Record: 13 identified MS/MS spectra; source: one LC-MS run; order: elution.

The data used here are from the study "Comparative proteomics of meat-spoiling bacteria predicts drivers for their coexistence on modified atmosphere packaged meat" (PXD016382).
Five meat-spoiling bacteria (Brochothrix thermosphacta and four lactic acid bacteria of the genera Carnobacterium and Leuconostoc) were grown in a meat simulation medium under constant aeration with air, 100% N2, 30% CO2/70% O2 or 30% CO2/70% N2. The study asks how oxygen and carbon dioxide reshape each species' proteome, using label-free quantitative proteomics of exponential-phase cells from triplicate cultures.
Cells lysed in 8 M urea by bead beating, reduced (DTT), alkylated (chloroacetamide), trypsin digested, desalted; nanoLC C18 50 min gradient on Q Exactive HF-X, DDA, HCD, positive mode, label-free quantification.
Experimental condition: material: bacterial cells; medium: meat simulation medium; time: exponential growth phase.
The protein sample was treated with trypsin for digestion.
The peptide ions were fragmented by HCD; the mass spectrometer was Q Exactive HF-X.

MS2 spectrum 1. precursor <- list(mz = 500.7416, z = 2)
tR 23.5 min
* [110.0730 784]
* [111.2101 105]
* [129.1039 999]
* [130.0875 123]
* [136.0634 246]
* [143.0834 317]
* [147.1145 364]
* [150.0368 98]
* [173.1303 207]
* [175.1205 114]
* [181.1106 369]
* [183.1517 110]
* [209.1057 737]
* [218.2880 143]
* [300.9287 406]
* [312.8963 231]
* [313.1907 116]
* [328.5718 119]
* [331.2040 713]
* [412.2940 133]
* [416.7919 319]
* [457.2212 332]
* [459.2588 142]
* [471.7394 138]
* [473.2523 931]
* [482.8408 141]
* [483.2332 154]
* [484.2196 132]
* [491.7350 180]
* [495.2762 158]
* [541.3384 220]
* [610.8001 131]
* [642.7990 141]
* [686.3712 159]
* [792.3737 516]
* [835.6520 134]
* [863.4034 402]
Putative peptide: HASEQSWR (prob. 90%)
Peak labels:
| m/z | ion |
|---|---|
| 175.1205 | y1 |
| 792.3737 | y6 |
| 863.4034 | y7 |
| 209.1057 | b2 |
| 181.1106 | a2 |
| 491.7350 | parent-H2O++ |
| 110.0730 | imm. H |

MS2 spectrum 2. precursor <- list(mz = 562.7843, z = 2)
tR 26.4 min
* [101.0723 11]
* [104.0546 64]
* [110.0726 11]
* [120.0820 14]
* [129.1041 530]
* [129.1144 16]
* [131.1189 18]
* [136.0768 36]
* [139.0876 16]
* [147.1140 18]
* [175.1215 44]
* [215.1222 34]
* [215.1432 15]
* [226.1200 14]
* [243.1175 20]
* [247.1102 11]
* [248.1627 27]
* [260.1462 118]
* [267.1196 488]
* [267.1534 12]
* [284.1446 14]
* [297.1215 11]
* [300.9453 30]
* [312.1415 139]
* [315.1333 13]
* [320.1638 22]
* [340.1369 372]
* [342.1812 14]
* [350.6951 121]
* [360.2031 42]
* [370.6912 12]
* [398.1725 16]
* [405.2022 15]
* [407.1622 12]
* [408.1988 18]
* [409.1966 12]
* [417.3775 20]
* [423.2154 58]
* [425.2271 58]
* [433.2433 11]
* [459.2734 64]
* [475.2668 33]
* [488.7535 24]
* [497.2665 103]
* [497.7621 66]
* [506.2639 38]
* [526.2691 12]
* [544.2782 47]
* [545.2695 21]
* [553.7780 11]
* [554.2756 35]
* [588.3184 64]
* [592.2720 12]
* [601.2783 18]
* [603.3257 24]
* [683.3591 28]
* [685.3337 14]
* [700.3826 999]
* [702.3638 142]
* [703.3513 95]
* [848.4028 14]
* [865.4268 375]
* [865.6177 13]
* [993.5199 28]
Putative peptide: MKYNEVANR (prob. 99%)
Peak labels:
| m/z | ion |
|---|---|
| 175.1215 | y1 |
| 360.2031 | y3 |
| 459.2734 | y4 |
| 588.3184 | y5 |
| 702.3638 | y6 |
| 865.4268 | y7 |
| 993.5199 | y8 |
| 497.2665 | y8++ |
| 260.1462 | b2 |
| 423.2154 | b3 |
| 685.3337 | y6-NH3 |
| 848.4028 | y7-NH3 |
| 488.7535 | y8-NH3++ |
| 243.1175 | b2-NH3 |
| 405.2022 | b3-H2O |
| 553.7780 | parent-H2O++ |
| 554.2756 | parent-NH3++ |
| 407.1622 | internal YNE |
| 104.0546 | imm. M |
| 129.1144 | imm. R |
| 136.0768 | imm. Y |

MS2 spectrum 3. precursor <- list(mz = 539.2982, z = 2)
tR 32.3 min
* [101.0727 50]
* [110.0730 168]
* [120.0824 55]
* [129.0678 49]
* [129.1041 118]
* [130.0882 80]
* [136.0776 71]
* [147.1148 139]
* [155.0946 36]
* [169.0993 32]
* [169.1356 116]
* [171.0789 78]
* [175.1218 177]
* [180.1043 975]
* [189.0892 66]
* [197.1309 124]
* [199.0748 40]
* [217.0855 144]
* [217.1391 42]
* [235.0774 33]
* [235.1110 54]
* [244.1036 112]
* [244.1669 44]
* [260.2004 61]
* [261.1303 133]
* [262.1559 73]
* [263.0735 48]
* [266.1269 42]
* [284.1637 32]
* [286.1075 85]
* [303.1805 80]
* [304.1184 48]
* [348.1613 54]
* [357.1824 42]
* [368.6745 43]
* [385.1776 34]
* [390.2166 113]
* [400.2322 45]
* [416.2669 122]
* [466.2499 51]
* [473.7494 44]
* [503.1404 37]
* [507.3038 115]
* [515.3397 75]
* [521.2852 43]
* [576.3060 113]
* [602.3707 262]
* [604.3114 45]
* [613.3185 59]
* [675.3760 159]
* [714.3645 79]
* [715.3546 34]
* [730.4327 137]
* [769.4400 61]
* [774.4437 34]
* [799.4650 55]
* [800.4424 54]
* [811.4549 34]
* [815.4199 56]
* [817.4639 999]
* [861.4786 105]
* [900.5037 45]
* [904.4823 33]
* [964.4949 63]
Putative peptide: LM[Oxidation]SQSVLQR (prob. 99%)
Peak labels:
| m/z | ion |
|---|---|
| 175.1218 | y1 |
| 303.1805 | y2 |
| 416.2669 | y3 |
| 515.3397 | y4 |
| 602.3707 | y5 |
| 730.4327 | y6 |
| 817.4639 | y7 |
| 964.4949 | y8 |
| 261.1303 | b2 |
| 348.1613 | b3 |
| 799.4650 | y7-H2O |
| 800.4424 | y7-NH3 |
| 400.2322 | y7-H2O++ |
| 900.5037 | y8-CH4SO |
| 473.7494 | y8-H2O++ |
| 197.1309 | b2-CH4SO |
| 284.1637 | b3-CH4SO |
| 101.0727 | imm. Q |
Probably co-isolated: TDSVVSNDIK, 2+, precursor 539.28. Ions: y1 147.1148, b2 217.0855, y2 260.2004, b3 304.1184, y5 576.3060, y6 675.3760, y7 774.4437, y8 861.4786

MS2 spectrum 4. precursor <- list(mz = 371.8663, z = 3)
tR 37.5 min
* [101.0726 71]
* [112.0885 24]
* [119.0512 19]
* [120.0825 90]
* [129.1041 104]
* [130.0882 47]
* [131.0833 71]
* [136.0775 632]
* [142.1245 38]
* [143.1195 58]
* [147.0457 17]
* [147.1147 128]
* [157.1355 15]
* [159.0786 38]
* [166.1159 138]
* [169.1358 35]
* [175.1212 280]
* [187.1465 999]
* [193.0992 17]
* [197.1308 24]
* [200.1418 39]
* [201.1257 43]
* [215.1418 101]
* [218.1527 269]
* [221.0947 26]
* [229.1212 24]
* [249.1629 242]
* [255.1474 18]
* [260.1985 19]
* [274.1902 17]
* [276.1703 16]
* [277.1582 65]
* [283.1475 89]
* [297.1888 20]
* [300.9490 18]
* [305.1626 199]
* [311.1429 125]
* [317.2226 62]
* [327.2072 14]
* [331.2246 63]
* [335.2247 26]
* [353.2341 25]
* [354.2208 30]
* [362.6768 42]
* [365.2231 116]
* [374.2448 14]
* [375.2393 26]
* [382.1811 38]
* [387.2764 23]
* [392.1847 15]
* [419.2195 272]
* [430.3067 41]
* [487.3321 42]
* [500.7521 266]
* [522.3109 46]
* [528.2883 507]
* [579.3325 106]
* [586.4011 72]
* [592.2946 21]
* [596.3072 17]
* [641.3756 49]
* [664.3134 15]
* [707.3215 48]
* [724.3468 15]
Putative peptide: LYLDYDRR (prob. 99%)
Peak labels:
| m/z | ion |
|---|---|
| 175.1212 | y1 |
| 331.2246 | y2 |
| 166.1159 | y2++ |
| 305.1626 | y4++ |
| 724.3468 | y5 |
| 362.6768 | y5++ |
| 419.2195 | y6++ |
| 500.7521 | y7++ |
| 277.1582 | b2 |
| 592.2946 | y4-NH3 |
| 707.3215 | y5-NH3 |
| 249.1629 | a2 |
| 392.1847 | internal YLD |
| 112.0885 | imm. R-NH3 |
| 136.0775 | imm. Y |

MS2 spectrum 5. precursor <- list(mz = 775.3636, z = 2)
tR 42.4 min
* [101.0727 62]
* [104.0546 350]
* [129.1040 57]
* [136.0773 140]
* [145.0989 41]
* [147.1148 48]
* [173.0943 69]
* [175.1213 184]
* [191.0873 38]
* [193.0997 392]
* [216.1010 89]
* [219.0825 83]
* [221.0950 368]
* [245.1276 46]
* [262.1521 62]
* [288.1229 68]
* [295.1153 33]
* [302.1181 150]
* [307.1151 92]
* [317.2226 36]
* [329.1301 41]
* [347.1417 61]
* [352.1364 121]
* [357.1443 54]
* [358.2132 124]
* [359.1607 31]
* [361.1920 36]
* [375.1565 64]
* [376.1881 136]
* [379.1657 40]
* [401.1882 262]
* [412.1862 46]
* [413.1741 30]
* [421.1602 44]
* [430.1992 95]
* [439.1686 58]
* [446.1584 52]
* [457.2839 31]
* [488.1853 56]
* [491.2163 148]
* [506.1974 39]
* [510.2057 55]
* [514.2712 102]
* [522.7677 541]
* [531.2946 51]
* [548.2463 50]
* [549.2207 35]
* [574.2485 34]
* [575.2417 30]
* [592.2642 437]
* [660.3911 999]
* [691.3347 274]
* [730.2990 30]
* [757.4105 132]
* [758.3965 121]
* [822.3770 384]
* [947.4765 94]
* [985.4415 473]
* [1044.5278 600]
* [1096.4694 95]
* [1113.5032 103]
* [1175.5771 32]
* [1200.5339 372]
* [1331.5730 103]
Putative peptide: TADSMPPMQLSESR (prob. 99%)
Peak labels:
| m/z | ion |
|---|---|
| 175.1213 | y1 |
| 262.1521 | y2 |
| 947.4765 | y8 |
| 1044.5278 | y9 |
| 522.7677 | y9++ |
| 1175.5771 | y10 |
| 173.0943 | b2 |
| 288.1229 | b3 |
| 375.1565 | b4 |
| 506.1974 | b5 |
| 245.1276 | y2-NH3 |
| 357.1443 | b4-H2O |
| 488.1853 | b5-H2O |
| 145.0989 | a2 |
| 101.0727 | imm. Q |
| 104.0546 | imm. M |
Probably co-isolated: GYMSQYMVTDNDK, 2+, precursor 776.34. Ions: y1 147.1148, b2 221.0950, b3 352.1364, y3 376.1881, b4 439.1686, y4 491.2163, y5 592.2642, y6 691.3347, b6 730.2990, y7 822.3770, y8 985.4415, y9 1113.5032, y10 1200.5339, y11 1331.5730

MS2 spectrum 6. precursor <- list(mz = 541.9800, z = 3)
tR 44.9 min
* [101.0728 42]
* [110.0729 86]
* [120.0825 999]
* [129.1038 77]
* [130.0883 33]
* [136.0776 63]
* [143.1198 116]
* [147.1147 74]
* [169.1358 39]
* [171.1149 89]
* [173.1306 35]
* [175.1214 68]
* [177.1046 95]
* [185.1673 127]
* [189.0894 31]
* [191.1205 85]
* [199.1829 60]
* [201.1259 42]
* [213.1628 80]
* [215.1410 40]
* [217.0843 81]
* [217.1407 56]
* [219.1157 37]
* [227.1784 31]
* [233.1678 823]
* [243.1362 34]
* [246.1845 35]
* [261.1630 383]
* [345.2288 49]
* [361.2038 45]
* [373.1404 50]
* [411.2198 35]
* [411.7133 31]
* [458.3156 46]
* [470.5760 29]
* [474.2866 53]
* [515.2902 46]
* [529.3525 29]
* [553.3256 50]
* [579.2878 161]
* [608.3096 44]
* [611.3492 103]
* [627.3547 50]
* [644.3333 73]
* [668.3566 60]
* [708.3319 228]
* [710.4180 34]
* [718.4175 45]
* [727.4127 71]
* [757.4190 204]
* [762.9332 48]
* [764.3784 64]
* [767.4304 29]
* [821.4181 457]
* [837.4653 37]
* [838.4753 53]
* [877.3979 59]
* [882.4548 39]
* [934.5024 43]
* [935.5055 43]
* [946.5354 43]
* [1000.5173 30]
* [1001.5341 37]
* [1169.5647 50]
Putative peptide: VATVVAHDISATLAQK (prob. 90%)
Peak labels:
| m/z | ion |
|---|---|
| 147.1147 | y1 |
| 718.4175 | y7 |
| 946.5354 | y9 |
| 627.3547 | y12++ |
| 727.4127 | y14++ |
| 762.9332 | y15++ |
| 171.1149 | b2 |
| 129.1038 | y1-H2O |
| 130.0883 | y1-NH3 |
| 143.1198 | a2 |
| 101.0728 | imm. Q |
| 110.0729 | imm. H |

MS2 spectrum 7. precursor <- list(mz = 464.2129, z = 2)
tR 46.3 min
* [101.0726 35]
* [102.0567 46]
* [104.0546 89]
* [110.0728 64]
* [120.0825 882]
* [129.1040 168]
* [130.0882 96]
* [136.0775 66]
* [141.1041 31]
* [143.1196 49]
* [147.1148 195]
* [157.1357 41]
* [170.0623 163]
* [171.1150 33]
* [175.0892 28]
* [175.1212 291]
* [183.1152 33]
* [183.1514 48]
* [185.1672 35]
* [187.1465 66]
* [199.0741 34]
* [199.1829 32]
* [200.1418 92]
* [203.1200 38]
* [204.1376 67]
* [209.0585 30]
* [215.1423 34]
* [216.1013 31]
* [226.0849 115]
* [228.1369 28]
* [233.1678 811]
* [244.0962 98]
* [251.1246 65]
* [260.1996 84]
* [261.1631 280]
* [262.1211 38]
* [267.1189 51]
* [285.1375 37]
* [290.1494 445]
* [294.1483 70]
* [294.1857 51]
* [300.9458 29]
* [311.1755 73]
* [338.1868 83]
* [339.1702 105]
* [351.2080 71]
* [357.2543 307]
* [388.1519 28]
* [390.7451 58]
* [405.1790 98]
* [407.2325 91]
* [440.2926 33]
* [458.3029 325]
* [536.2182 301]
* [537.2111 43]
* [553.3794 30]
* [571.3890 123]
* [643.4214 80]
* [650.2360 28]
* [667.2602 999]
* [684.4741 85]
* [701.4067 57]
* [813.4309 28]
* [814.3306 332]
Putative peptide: LFMMDDR (prob. 99%)
Peak labels:
| m/z | ion |
|---|---|
| 175.1212 | y1 |
| 290.1494 | y2 |
| 405.1790 | y3 |
| 536.2182 | y4 |
| 667.2602 | y5 |
| 814.3306 | y6 |
| 261.1631 | b2 |
| 388.1519 | y3-NH3 |
| 650.2360 | y5-NH3 |
| 233.1678 | a2 |
| 104.0546 | imm. M |
| 120.0825 | imm. F |
Probably co-isolated: ENLLTPLK, 2+, precursor 464.29. Ions: y1 147.1148, b2 244.0962, y2 260.1996, y3 357.2543, y4 458.3029, y5 571.3890, y6 684.4741

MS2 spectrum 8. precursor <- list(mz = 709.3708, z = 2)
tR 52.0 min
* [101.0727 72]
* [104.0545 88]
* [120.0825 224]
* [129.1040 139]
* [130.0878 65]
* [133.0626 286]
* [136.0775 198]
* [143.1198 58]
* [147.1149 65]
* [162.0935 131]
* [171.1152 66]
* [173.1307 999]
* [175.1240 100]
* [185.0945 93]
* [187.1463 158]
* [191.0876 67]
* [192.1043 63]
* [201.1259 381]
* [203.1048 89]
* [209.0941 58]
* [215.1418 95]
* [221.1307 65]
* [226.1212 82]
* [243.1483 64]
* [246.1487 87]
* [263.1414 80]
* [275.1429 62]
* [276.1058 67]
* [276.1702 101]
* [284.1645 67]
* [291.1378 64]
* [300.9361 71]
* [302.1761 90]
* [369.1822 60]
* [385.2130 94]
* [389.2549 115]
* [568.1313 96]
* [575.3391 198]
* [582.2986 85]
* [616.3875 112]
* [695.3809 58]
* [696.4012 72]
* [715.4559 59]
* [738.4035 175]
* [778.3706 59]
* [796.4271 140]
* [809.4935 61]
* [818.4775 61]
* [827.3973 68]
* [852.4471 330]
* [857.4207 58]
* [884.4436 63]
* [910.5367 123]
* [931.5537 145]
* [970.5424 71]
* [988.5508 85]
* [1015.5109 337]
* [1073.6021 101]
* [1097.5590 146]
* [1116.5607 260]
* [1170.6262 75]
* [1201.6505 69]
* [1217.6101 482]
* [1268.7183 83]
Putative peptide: SITTYNYWLTR (prob. 99%)
Peak labels:
| m/z | ion |
|---|---|
| 175.1240 | y1 |
| 276.1702 | y2 |
| 389.2549 | y3 |
| 575.3391 | y4 |
| 738.4035 | y5 |
| 852.4471 | y6 |
| 1015.5109 | y7 |
| 1116.5607 | y8 |
| 1217.6101 | y9 |
| 201.1259 | b2 |
| 302.1761 | b3 |
| 284.1645 | b3-H2O |
| 385.2130 | b4-H2O |
| 173.1307 | a2 |
| 185.0945 | internal TT-H2O |
| 187.1463 | internal IT-CO |
| 203.1048 | internal TT |
| 215.1418 | internal IT |
| 136.0775 | imm. Y |

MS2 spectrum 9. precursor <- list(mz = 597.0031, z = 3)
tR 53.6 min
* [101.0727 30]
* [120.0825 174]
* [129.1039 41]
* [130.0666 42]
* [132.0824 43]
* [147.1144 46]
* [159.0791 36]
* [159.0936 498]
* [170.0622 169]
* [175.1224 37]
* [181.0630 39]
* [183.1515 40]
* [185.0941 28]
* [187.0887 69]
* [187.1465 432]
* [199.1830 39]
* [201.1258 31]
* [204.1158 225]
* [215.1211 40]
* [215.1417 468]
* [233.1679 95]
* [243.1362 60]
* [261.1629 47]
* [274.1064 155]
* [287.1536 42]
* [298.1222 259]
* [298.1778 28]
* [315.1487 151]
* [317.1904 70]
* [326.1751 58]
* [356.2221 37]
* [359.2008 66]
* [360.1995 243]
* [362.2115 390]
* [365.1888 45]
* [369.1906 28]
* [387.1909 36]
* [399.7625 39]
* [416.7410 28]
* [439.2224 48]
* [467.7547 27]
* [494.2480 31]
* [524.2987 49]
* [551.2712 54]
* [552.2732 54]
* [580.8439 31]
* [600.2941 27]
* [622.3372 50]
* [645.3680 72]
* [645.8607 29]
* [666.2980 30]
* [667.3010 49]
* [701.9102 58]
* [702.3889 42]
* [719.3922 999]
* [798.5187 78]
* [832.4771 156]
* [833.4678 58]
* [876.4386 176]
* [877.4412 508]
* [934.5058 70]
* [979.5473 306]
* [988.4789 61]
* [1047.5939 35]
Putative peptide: TGDIIEIITSTSAKPSR (prob. 90%)
Peak labels:
| m/z | ion |
|---|---|
| 175.1224 | y1 |
| 359.2008 | y3 |
| 645.3680 | y6 |
| 833.4678 | y8 |
| 934.5058 | y9 |
| 467.7547 | y9++ |
| 1047.5939 | y10 |
| 524.2987 | y10++ |
| 580.8439 | y11++ |
| 701.9102 | y13++ |
| 159.0791 | b2 |
| 274.1064 | b3 |
| 387.1909 | b4 |
Probably co-isolated: WQPIDWSMK, 2+, precursor 595.79. Ions: y1 147.1144, b2 315.1487, y3 365.1888, y4 551.2712, y5 666.2980, y7 876.4386

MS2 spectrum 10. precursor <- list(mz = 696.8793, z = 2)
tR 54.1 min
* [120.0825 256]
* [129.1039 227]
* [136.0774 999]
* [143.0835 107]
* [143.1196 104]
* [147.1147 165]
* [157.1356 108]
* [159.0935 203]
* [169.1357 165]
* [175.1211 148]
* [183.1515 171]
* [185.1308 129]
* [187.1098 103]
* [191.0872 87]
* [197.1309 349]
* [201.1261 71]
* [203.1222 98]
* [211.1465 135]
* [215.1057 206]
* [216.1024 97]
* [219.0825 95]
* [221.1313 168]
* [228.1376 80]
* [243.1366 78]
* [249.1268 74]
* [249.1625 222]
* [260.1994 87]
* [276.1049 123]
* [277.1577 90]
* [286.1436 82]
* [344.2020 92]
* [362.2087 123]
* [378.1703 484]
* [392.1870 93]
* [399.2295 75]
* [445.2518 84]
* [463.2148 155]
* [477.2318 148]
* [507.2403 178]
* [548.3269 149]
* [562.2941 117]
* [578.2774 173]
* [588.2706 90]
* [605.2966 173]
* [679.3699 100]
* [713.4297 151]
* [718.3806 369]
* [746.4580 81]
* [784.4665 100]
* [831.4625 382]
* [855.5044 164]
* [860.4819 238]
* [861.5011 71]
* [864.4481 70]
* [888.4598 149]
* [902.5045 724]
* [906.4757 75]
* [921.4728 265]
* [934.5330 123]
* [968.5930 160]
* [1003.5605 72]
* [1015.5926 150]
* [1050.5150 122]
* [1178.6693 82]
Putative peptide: VDYIAILQDTNK (prob. 99%)
Peak labels:
| m/z | ion |
|---|---|
| 147.1147 | y1 |
| 362.2087 | y3 |
| 477.2318 | y4 |
| 605.2966 | y5 |
| 718.3806 | y6 |
| 831.4625 | y7 |
| 902.5045 | y8 |
| 1015.5926 | y9 |
| 1178.6693 | y10 |
| 215.1057 | b2 |
| 378.1703 | b3 |
| 562.2941 | b5 |
| 129.1039 | y1-H2O |
| 344.2020 | y3-H2O |
| 588.2706 | y5-NH3 |
| 187.1098 | a2 |
| 392.1870 | internal DYI |
| 136.0774 | imm. Y |

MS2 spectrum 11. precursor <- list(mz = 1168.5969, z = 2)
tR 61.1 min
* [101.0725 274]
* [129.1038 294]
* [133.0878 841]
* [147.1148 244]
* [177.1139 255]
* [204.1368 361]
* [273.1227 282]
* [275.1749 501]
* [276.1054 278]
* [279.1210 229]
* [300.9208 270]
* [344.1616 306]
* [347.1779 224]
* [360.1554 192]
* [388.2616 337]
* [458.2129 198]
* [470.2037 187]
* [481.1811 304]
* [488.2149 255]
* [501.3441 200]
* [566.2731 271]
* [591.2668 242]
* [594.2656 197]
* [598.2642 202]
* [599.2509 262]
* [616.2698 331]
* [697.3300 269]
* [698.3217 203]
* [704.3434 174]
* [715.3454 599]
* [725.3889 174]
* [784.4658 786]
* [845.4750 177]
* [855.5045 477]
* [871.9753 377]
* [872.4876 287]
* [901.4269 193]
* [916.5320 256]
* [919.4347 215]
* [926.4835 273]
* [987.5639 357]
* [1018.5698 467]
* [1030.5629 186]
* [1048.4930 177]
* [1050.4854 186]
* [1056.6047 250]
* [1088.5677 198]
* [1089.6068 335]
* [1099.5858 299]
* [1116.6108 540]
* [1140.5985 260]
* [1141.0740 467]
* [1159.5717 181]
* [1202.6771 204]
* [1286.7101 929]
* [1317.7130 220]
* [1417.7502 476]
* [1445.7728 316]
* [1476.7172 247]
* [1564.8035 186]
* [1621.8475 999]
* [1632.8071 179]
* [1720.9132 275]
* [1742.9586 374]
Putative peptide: SGQSQQVGFMGIEAAENTLLAGK (prob. 99%)
Peak labels:
| m/z | ion |
|---|---|
| 147.1148 | y1 |
| 204.1368 | y2 |
| 275.1749 | y3 |
| 388.2616 | y4 |
| 501.3441 | y5 |
| 845.4750 | y8 |
| 916.5320 | y9 |
| 987.5639 | y10 |
| 1116.6108 | y11 |
| 1286.7101 | y13 |
| 1417.7502 | y14 |
| 1564.8035 | y15 |
| 1621.8475 | y16 |
| 1720.9132 | y17 |
| 273.1227 | b3 |
| 360.1554 | b4 |
| 488.2149 | b5 |
| 616.2698 | b6 |
| 715.3454 | b7 |
| 919.4347 | b9 |
| 1050.4854 | b10 |
| 129.1038 | y1-H2O |
| 1099.5858 | y11-NH3 |
| 470.2037 | b5-H2O |
| 598.2642 | b6-H2O |
| 599.2509 | b6-NH3 |
| 697.3300 | b7-H2O |
| 698.3217 | b7-NH3 |
| 901.4269 | b9-H2O |
| 344.1616 | internal QSQ |
| 101.0725 | imm. Q |
Probably co-isolated: FMSDLPTVQDLAYAPEAQVLK, 2+, precursor 1168.61. Ions: b2 279.1210, b4 481.1811, b5 594.2656, y7 784.4658, y8 855.5045, y9 1018.5698, y10 1089.6068, y12 1317.7130, y13 1445.7728, y16 1742.9586

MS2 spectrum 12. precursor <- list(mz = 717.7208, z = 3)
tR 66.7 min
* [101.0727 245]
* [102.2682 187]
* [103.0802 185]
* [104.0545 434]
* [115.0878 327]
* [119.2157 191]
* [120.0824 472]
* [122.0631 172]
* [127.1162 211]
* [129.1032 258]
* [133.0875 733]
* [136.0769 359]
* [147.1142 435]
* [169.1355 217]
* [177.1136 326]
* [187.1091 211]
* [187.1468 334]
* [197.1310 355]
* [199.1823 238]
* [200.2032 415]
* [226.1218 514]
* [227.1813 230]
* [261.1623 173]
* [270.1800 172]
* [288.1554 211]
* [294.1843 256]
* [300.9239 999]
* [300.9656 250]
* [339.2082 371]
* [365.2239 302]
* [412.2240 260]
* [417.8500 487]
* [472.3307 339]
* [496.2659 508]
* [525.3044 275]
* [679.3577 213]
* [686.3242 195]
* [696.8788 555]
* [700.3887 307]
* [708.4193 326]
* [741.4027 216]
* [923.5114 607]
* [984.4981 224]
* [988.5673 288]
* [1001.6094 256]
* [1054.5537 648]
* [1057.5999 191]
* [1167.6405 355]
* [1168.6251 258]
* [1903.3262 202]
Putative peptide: AAITSVTDPQLMSQLVMAFK (prob. 90%)
Peak labels:
| m/z | ion |
|---|---|
| 147.1142 | y1 |
| 294.1843 | y2 |
| 365.2239 | y3 |
| 496.2659 | y4 |
| 708.4193 | y6 |
| 923.5114 | y8 |
| 1054.5537 | y9 |
| 1167.6405 | y10 |
| 696.8788 | y12++ |
| 129.1032 | y1-H2O |
| 339.2082 | b4-H2O |
| 525.3044 | b6-H2O |
| 115.0878 | a2 |
| 101.0727 | imm. Q |
| 104.0545 | imm. M |
| 120.0824 | imm. F |

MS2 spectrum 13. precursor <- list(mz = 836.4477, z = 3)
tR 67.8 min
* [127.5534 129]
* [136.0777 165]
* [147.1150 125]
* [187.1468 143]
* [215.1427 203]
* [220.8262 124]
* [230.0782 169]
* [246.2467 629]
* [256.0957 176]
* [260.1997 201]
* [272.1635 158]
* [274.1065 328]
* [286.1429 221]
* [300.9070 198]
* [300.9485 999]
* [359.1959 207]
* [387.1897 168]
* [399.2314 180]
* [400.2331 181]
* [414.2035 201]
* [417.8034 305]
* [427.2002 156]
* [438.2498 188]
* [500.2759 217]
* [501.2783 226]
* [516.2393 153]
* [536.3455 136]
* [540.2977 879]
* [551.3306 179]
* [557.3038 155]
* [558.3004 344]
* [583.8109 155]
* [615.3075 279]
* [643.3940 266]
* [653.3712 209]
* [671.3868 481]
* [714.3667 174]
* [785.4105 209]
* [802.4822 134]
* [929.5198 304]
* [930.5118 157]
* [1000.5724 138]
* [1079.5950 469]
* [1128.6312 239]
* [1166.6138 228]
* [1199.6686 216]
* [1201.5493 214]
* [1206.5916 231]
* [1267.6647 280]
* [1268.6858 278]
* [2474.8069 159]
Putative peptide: ASDIEVVAINDLTSPDM[Oxidation]LAYLLK (prob. 99%)
Peak labels:
| m/z | ion |
|---|---|
| 147.1150 | y1 |
| 260.1997 | y2 |
| 187.1468 | y3++ |
| 536.3455 | y4 |
| 1079.5950 | y9 |
| 540.2977 | y9++ |
| 1166.6138 | y10 |
| 583.8109 | y10++ |
| 1267.6647 | y11 |
| 274.1065 | b3 |
| 387.1897 | b4 |
| 516.2393 | b5 |
| 615.3075 | b6 |
| 714.3667 | b7 |
| 785.4105 | b8 |
| 256.0957 | b3-H2O |
| 359.1959 | a4 |
| 286.1429 | internal TSP |
| 414.2035 | internal AIND |
| 136.0777 | imm. Y |